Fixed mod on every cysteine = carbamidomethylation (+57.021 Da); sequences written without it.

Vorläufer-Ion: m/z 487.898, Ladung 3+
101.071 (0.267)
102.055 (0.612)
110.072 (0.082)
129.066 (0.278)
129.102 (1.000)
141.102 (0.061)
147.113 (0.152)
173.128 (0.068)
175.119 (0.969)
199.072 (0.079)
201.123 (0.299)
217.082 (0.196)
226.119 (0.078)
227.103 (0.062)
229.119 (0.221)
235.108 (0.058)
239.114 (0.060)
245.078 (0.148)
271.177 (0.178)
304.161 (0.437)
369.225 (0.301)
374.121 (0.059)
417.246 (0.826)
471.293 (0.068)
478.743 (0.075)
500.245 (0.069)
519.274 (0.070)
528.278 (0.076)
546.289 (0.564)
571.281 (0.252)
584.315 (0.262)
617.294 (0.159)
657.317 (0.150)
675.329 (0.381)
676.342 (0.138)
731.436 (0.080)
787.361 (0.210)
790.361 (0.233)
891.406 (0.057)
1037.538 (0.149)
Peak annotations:
175.119 y1
304.161 y2
417.246 y3
546.289 y4
675.329 y5
790.361 y6
891.406 y7
129.066 b2
500.245 b5
571.281 b6
787.361 b8
528.278 y4-H2O
657.317 y5-H2O
101.071 a2
199.072 int TD-H2O
217.082 int TD
245.078 int DE
374.121 int DEE
102.055 imm(E)
Best candidate: AGNKEATDEELER
Probability: 0.99
Competing matches: nothing close
Mods: none
Formula: C58H96N18O26
Theoretical neutral mass: 1460.6743 Da
Share of listed intensity explained: 62%
Bonds covered: 9 of 12
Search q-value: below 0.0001
From protein: Cullin-4A (CUL4A, Q13619)
Taxon: Homo sapiens
Observed mass: 1460.672 Da

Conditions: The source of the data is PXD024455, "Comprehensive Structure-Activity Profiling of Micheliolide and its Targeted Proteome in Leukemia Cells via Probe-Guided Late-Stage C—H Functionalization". Sample: Homo sapiens. Sample conditions: strain: M9-ENL1; material: cell lysate; extract: neutravidin pull-down with biotinylated micheliolide probe. Proteins were cut into peptides with trypsin. Measured on Q Exactive Plus (HCD).